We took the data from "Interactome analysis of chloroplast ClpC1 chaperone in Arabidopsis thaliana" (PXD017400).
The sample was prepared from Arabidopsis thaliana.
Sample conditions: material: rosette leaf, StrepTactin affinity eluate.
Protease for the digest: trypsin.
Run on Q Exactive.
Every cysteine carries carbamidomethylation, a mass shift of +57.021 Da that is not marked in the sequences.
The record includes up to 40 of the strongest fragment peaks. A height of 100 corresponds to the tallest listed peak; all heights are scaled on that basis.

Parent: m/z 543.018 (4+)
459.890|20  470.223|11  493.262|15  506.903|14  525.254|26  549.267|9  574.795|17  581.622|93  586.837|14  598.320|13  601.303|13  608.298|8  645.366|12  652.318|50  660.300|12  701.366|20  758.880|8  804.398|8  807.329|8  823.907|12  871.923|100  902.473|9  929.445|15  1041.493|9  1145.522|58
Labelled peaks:
804.40 y6
1145.52 y9
701.37 y11 2+
758.88 y12 2+
549.27 y13 3+
871.92 y14 2+
581.62 y14 3+
929.45 y15 2+
652.32 y16 3+
601.30 y5-NH3
Likeliest peptide: TIPDPEDKKPEDWDERAK (90%)
Formula: C94H145N25O34
Calculated monoisotopic mass: 2168.0386 Da
Observed mass: 2168.043 Da
Residues the ladder does not order: T1-I2, P10-D12, W13-K18